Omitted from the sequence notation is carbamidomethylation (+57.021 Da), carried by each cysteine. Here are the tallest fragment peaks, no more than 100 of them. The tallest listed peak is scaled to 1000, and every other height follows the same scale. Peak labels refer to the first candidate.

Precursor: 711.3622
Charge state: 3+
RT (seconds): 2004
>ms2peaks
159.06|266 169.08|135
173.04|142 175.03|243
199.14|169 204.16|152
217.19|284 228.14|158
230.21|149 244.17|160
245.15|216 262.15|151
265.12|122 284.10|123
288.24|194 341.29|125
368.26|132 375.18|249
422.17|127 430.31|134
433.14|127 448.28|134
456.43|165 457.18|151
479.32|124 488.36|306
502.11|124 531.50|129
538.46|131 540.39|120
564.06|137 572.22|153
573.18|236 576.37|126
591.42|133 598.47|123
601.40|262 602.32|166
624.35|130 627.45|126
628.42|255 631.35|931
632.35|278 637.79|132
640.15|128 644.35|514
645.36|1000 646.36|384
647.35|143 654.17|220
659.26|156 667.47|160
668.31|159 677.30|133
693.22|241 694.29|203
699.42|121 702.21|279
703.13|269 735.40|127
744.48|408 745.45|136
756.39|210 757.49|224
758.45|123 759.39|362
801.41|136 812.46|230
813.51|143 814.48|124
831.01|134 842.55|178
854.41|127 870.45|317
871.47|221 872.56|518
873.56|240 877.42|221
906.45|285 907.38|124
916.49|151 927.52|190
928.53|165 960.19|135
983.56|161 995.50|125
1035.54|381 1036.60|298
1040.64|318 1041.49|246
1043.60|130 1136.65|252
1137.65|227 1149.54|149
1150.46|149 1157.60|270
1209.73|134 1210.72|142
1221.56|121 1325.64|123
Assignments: y1 = 175.03 | a2 = 217.19 | b2 = 245.15 | y2 = 262.15 | y3 = 375.18 | b8^2 = 456.43 | y4 = 488.36 | y5 = 601.40 | b11^2 = 628.42 | b7 = 812.46 | b7+i = 813.51 | y14^2 = 831.01 | b15-H2O^2 = 870.45 | y7 = 877.42 | y10 = 1221.56
Match: IMVKPNEVNDDEM[+15.9949]ILLSR
Chance of being right: 0.99
Mods: oxidation on M13; Mass error: -0.3 ppm; Share of listed intensity explained: 16%; Cleavages seen: 10 of 17; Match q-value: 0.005; Measured neutral mass: 2131.065 Da; Stretches of unproven order: I1-M2, V3-K4, P5-E7, N9-D11, E12-M13

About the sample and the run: Recorded for this sample: organism: enrichment culture (Acetobacterium wieringae and Comamonas sp.); material: cells; medium: H2/bicarbonate minimal medium; treatment: isoprene; time: 10 days. Protein cleavage by trypsin. The instrument was Orbitrap Fusion Lumos, and the fragmentation method was HCD. The fragment scans are low resolution (about ±0.5 m/z).